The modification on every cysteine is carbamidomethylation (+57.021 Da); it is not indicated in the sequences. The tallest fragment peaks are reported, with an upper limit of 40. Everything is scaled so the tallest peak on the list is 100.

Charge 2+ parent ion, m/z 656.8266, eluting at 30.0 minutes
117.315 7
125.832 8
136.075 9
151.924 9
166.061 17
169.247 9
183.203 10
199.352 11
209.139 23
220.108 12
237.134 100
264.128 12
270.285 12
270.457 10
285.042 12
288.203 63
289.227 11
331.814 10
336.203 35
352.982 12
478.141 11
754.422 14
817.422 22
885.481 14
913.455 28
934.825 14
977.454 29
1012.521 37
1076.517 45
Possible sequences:
#1 VHVCPM(ox)GIDIR	85%
#2 anything else	15%
Elemental formula: C55H93N17O16S2
Mass error: -3.1 ppm
Explained intensity: 63%
Species: Flavobacterium johnsoniae
Precursor neutral mass: 1311.639 Da
Order taken from the database: V1-H2, P5-D9, I10-R11
Marked peaks:
117.315 7 unassigned
125.832 8 unassigned
136.075 9 unassigned
151.924 9 unassigned
166.061 17 unassigned
169.247 9 unassigned
183.203 10 unassigned
199.352 11 unassigned
209.139 23 a_2+
220.108 12 unassigned
237.134 100 b_2+
264.128 12 unassigned
270.285 12 unassigned
270.457 10 unassigned
285.042 12 unassigned
288.203 63 y_2+
289.227 11 unassigned
331.814 10 unassigned
336.203 35 b_3+
352.982 12 unassigned
478.141 11 unassigned
754.422 14 unassigned
817.422 22 y_7+
885.481 14 unassigned
913.455 28 y_8-CH4SO+
934.825 14 unassigned
977.454 29 y_8+
1012.521 37 y_9-CH4SO+
1076.517 45 y_9+

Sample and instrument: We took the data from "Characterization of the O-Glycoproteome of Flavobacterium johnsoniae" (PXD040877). Organism: Flavobacterium johnsoniae UW101. Experimental condition: strain: UW101; extract: SDS-PAGE gel bands, trypsin digest. Proteolytic enzyme: trypsin. The spectra were recorded on Orbitrap Fusion Lumos.